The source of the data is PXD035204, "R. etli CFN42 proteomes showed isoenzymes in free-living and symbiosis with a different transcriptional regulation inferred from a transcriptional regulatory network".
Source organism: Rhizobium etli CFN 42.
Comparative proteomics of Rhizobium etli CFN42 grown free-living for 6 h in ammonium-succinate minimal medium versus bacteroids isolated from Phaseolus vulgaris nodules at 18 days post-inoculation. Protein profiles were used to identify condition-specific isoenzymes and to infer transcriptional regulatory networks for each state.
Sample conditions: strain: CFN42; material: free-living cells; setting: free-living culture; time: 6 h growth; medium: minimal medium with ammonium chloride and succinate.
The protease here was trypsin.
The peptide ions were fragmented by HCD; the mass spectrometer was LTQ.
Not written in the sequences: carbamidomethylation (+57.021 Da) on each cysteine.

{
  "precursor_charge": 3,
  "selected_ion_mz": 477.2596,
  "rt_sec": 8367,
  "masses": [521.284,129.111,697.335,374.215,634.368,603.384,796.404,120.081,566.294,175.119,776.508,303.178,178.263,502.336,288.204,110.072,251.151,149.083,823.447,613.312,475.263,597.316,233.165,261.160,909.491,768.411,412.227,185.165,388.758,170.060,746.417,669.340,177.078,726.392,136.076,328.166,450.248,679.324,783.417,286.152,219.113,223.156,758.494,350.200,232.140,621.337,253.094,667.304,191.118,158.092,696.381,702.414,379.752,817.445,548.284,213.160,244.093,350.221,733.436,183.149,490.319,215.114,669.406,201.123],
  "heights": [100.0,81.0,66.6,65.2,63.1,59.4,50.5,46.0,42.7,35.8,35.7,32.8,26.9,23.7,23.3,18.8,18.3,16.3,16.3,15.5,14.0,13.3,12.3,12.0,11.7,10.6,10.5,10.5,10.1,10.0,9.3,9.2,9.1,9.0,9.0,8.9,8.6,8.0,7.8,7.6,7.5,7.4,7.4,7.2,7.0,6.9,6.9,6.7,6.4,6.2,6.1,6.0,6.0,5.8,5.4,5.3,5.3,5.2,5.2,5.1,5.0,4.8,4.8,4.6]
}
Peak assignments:
ion	m/z
y1	175.12
y2	232.14
y3	303.18
y4	374.22
y5	521.28
y6	634.37
y7	733.44
b2	251.15
b3	350.22
b5	566.29
b6	697.34
b7	796.40
b8	909.49
y1-NH3	158.09
y2-NH3	215.11
y3-NH3	286.15
b5-H2O	548.28
b6-H2O	679.32
a2	223.16
a6	669.34
a7	768.41
int LV-CO	185.17
int FA-CO	191.12
int VT	201.12
int LV	213.16
int FA	219.11
int LF-CO	233.17
int LF	261.16
immonium H	110.07
immonium F	120.08
Candidate sequences:
  HLVTDMVLFAAGR | 0.99
Formula: C64H104N18O17S
Error: +1.5 ppm
Backbone bonds with an ion: 10 of 12
From protein: Soluble pyridine nucleotide transhydrogenase (RHE_CH01846, Q2K948)
Organism: Rhizobium etli
Precursor neutral mass: 1428.757 Da
Order not shown by the fragments: H1-L2, T4-D5